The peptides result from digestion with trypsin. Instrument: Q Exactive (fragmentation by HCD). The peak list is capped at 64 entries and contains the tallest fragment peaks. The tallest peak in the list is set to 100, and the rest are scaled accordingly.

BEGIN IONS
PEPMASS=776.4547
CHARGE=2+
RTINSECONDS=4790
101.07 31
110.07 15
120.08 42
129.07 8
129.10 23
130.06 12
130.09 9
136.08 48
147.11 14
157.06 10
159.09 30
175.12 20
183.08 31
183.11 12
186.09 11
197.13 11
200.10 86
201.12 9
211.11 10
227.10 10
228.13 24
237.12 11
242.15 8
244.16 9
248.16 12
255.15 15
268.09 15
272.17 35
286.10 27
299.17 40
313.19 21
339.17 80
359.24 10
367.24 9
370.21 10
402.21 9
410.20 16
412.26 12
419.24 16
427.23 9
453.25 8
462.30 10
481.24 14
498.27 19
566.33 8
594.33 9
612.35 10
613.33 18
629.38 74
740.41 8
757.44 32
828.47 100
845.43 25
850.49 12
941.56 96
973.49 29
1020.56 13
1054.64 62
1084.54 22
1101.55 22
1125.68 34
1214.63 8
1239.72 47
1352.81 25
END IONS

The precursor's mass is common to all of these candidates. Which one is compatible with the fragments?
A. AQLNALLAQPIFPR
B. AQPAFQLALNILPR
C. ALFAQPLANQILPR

Chosen: A (AQLNALLAQPIFPR).

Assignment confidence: 99%
Peak identities: 101.07: immonium Q | 120.08: immonium F | 175.12: y1 | 183.08: b2-NH3 | 186.09: int NA | 200.10: b2 | 228.13: int LN | 242.15: int QL | 255.15: y2-NH3 | 272.17: y2 | 299.17: int LNA | 313.19: b3 | 402.21: y3-NH3 | 410.20: b4-NH3 | 412.26: int LNAL | 419.24: y3 | 427.23: b4 | 481.24: b5-NH3 | 498.27: b5 | 594.33: b6-NH3 | 612.35: y5-NH3 | 629.38: y5 | 740.41: y6-NH3 | 757.44: y6 | 828.47: y7 | 941.56: y8 | 1054.64: y9 | 1125.68: y10 | 1239.72: y11 | 1352.81: y12